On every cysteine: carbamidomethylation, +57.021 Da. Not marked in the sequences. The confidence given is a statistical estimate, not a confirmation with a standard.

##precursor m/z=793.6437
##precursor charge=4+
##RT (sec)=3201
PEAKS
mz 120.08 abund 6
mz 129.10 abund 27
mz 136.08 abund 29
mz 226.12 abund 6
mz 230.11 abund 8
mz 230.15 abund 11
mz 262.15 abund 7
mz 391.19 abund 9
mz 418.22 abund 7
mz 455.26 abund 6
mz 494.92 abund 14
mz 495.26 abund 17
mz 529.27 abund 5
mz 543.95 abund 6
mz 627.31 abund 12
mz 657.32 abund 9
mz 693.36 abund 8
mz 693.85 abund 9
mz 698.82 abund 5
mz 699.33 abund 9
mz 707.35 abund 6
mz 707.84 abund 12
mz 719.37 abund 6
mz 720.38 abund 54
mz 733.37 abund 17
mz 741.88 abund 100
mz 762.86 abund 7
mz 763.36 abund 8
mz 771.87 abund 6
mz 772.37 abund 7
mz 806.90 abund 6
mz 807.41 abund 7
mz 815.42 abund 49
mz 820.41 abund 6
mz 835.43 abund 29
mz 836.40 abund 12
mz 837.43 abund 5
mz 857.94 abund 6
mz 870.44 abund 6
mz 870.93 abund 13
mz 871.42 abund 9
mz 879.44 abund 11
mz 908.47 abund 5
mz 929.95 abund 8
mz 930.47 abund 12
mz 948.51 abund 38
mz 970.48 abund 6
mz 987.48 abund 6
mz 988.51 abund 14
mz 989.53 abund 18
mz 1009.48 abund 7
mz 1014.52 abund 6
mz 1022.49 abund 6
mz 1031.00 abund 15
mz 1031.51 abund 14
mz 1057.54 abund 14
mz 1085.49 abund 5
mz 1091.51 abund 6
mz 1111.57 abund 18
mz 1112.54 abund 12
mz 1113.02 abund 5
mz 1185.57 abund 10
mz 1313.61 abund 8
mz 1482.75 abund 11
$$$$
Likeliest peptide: KTPQGPPEIYSDTQFPSLQSTAK[+43.0058]HVESR (prob. 85%) / anything else (prob. 15%)
Calculated mass: 3170.5633 Da; Protein: Protein CDV3 homolog (CDV3, Q9UKY7); Organism: Homo sapiens
Ions assigned: imm F (120.08), imm Y (136.08), internal-PQ (226.12), internal-TQ (230.11), b2 (230.15), y2 (262.15), y3 (391.19), b8^2 (418.22), b4 (455.26), y13^3 (494.92), b5-NH3 (495.26), y9^2 (529.27), y14^3 (543.95), y5 (627.31), b12^2 (657.32), y12^2 (693.36), b13-H2O^2 (698.82), b13-NH3^2 (699.33), b13^2 (707.84), y13-NH3^2 (733.37), y13^2 (741.88), b14-H2O^2 (762.86), b14-NH3^2 (763.36), b14^2 (771.87), b14^2+i (772.37), y14-NH3^2 (806.90), y14^2 (815.42), b8 (835.43), b15-H2O^2 (836.40), y15-H2O^2 (870.44), y15-NH3^2 (870.93), y15^2 (879.44), y16^2 (929.95), b9 (948.51), y8 (970.48), y17^2 (987.48), y18-NH3^2 (1022.49), y18^2 (1031.00), y9 (1057.54), b10 (1111.57), y19^2 (1112.54), y10 (1185.57), b12 (1313.61), y13 (1482.75)

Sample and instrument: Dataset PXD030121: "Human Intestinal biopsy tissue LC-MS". Sample from Homo sapiens. Sample conditions: material: colon biopsy tissue; clinical group: severe ulcerative colitis; treatment: none (no infliximab history). Digestion protease: trypsin. Data were collected with HCD fragmentation on Orbitrap Exploris 480.